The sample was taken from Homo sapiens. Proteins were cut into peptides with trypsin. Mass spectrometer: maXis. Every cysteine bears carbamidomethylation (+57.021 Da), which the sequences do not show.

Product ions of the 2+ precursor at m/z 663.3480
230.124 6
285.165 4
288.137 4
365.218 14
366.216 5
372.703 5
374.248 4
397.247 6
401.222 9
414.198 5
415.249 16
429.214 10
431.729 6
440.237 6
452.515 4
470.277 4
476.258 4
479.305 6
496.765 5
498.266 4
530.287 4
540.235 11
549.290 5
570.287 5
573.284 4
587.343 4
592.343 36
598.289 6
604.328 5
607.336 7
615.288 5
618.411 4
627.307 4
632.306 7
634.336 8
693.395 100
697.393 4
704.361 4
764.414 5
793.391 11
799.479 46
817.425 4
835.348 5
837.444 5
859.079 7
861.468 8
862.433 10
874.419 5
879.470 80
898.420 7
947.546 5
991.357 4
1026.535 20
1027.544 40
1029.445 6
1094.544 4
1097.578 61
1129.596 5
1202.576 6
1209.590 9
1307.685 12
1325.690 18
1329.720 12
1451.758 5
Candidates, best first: {"EVAFWTNLFAK": "99%"}
Mods: none
Monoisotopic mass: 1324.6816 Da
Error: -0.1 ppm
Explained intensity: 50%
Backbone bonds with an ion: 6 of 10
Taxon: Homo sapiens
Stretches of unproven order: E1-V2, N7-L8, F9-K11
Assigned peaks: 365.22 y3; 429.21 b4-H2O; 431.73 y7-NH3++; 440.24 y7++; 549.29 y9++; 592.34 y5; 615.29 b5-H2O; 693.40 y6; 861.47 y7-H2O; 862.43 y7-NH3; 879.47 y7; 1026.54 y8; 1097.58 y9; 1325.69 prec